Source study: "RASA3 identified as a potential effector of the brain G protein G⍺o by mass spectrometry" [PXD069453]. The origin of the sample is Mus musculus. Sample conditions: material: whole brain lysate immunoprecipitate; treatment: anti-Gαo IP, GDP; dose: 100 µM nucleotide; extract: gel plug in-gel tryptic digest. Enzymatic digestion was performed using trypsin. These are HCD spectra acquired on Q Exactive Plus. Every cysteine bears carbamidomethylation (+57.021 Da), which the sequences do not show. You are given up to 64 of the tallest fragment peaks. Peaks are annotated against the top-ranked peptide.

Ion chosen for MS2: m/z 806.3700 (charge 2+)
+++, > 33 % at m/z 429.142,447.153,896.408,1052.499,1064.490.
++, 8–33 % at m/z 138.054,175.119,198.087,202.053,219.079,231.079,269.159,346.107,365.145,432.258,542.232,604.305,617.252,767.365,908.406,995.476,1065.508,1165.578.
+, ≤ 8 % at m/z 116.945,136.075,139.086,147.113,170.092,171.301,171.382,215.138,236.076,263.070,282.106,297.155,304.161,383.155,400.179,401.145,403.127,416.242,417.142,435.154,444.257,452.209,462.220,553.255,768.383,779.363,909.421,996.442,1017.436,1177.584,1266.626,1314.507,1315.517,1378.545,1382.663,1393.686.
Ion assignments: y(1) 175.119, y(2) 304.161, y(3) 432.258, y(5) 604.305, y(6) 767.365, y(7) 896.408, y(8) 995.476, y(9) 1052.499, y(10) 1165.578, y(11) 1266.626, b(2) 231.079, b(3) 346.107, b(4) 447.153, b(6) 617.252, b(4)-H2O 429.142, b(5)-H2O 542.232, int(TL) 215.138, immonium Y 136.075
Call: [+27.9949]-AMDTLGVEYGDKER
Estimated probability: 90%
Formula: C67H106N18O26S; Matched intensity: 59%; Protein match: Guanine nucleotide-binding protein G(o) subunit alpha (Gnao1, P18872); Precursor neutral mass: 1610.725 Da